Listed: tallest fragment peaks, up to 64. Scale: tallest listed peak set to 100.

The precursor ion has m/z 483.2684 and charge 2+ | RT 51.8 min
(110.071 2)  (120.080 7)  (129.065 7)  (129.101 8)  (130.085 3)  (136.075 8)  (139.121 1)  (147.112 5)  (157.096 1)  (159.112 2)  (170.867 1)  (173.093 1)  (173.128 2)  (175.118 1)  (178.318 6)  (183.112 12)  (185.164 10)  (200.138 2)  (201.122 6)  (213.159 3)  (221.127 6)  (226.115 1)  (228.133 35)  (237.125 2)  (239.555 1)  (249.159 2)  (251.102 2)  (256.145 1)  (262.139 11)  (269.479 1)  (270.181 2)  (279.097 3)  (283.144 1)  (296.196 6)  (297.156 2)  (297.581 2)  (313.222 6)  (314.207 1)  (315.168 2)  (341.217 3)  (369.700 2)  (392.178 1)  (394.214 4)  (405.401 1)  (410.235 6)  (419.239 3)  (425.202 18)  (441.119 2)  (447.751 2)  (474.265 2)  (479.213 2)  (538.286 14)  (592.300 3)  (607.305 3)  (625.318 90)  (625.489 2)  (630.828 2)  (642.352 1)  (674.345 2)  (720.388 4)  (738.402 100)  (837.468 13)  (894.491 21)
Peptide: AGVLSLYDK
Match confidence: 0.99
PTMs: none
Calculated monoisotopic mass: 964.5229 Da
Precursor error: -0.7 ppm
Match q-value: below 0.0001
Residues the ladder does not order: none
Fragment matches:
(110.071 2) [none]  (120.080 7) [none]  (129.065 7) [b2]  (129.101 8) [y1-H2O]  (130.085 3) [y1-NH3]  (136.075 8) [immonium Y]  (139.121 1) [none]  (147.112 5) [y1]  (157.096 1) [int GV]  (159.112 2) [none]  (170.867 1) [none]  (173.093 1) [none]  (173.128 2) [int LS-CO]  (175.118 1) [none]  (178.318 6) [none]  (183.112 12) [int LS-H2O]  (185.164 10) [int VL-CO]  (200.138 2) [a3]  (201.122 6) [int LS]  (213.159 3) [int VL]  (221.127 6) [none]  (226.115 1) [none]  (228.133 35) [b3]  (237.125 2) [none]  (239.555 1) [none]  (249.159 2) [none]  (251.102 2) [int YD-CO]  (256.145 1) [none]  (262.139 11) [y2]  (269.479 1) [none]  (270.181 2) [int GVL]  (279.097 3) [int YD]  (283.144 1) [none]  (296.196 6) [int LSL-H2O]  (297.156 2) [none]  (297.581 2) [none]  (313.222 6) [a4]  (314.207 1) [int LSL]  (315.168 2) [none]  (341.217 3) [b4]  (369.700 2) [y6^2]  (392.178 1) [int LYD]  (394.214 4) [none]  (405.401 1) [none]  (410.235 6) [b5-H2O]  (419.239 3) [y7^2]  (425.202 18) [y3]  (441.119 2) [none]  (447.751 2) [y8^2]  (474.265 2) [precursor-H2O^2]  (479.213 2) [int SLYD]  (538.286 14) [y4]  (592.300 3) [none]  (607.305 3) [y5-H2O]  (625.318 90) [y5]  (625.489 2) [none]  (630.828 2) [none]  (642.352 1) [none]  (674.345 2) [none]  (720.388 4) [y6-H2O]  (738.402 100) [y6]  (837.468 13) [y7]  (894.491 21) [y8]

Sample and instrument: Species in the dataset: Yarrowia lipolytica and Rhodotorula toruloides. The sample: strain: IFO0880; material: cells; method: label-free data-dependent acquisition, Orbitrap Fusion Lumos. The peptides result from digestion with trypsin. The method of fragmentation was HCD.